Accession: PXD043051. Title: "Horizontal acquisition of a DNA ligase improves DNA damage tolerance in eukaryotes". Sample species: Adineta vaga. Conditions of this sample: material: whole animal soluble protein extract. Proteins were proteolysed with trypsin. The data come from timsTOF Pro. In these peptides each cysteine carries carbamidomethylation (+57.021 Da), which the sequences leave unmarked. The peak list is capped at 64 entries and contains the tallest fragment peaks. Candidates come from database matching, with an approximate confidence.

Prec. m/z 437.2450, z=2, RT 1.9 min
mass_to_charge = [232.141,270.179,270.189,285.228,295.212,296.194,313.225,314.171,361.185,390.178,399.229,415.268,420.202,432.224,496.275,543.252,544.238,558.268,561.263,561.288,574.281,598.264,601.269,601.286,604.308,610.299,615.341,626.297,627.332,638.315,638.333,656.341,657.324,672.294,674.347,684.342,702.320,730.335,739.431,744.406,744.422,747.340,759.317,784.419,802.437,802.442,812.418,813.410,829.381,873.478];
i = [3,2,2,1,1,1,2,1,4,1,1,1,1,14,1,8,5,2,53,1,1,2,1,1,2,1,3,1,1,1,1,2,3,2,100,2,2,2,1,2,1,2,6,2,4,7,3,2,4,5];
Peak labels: 674.347 -> y6, 561.263 -> y5, 432.224 -> y4, 543.252 -> y5-18, 802.442 -> y7, 873.478 -> precursor, 544.238 -> y5-17, 361.185 -> y3, 657.324 -> y6-17, 232.141 -> y2, 784.419 -> y7-18, 656.341 -> y6-18, 313.225 -> b3, 314.171 -> LEA internal, 496.275 -> b5-17, 295.212 -> b3-18, 285.228 -> a3, 296.194 -> b3-17
Putative peptide: AKLEAEGR
Confidence: confident
PTMs: none | Elemental formula: C36H64N12O13 | Calculated mass: 872.4716 Da | Mass error: +4.4 ppm | Explained intensity: 78% | Bond coverage: 6 of 7 | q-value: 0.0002 | Neutral mass: 872.475 Da | Stretches of unproven order: G7-R8